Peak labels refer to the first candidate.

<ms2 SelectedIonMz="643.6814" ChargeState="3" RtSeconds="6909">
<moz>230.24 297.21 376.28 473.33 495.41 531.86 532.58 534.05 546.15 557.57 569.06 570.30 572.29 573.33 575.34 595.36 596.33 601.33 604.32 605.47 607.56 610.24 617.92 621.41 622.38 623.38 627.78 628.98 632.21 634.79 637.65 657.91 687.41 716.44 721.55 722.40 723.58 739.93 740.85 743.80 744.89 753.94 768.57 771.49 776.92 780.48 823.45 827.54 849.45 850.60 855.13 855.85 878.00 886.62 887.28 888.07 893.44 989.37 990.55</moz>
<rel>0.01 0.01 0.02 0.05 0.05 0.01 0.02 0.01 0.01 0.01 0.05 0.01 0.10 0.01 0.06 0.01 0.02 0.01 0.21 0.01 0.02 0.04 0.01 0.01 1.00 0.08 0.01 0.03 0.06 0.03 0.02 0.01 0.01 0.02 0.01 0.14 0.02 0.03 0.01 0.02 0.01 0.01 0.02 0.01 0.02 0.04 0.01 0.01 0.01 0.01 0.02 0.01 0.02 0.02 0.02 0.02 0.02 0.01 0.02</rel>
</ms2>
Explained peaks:
y6+	780.48
y10++	604.32
b3+	607.56
b4+	722.40
b8++	575.34
b4+ M+1	723.58
Rank 1: [TMT6plex]-FMVDTIGRPIFM[Oxidation]TR, 99%
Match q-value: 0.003
Taxon: Paratrimastix pyriformis
Residues the ladder does not order: F1-V3, T5-R8, P9-R14

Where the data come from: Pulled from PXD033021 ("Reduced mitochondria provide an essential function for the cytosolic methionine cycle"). This sample is of Paratrimastix pyriformis origin. Sample conditions: material: cells; tmt channels: differential centrifugation subcellular fractions (LOPIT). Digestion: trypsin. MS instrument: Orbitrap Fusion | fragmentation: CID. Fragment masses are of low resolution, good to about 0.5 m/z.